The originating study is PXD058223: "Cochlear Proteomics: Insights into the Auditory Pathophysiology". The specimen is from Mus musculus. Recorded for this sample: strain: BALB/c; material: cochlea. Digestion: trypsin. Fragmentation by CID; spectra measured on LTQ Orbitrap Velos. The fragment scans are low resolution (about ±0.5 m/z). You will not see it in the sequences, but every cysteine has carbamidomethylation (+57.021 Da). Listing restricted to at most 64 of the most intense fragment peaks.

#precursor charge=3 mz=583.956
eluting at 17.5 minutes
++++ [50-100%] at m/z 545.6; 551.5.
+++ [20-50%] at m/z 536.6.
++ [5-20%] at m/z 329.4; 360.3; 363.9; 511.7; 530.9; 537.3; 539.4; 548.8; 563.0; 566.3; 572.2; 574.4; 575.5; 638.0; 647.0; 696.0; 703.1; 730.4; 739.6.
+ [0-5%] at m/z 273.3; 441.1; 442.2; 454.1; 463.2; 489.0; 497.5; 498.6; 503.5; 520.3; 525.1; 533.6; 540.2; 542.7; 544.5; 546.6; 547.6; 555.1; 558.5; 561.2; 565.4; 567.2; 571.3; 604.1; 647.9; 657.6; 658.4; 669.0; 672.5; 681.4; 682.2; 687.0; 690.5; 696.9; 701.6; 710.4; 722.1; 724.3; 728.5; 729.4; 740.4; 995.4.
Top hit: ASMTLSGYLPPLCDPK, probability 0.35
Labelled peaks: no assignments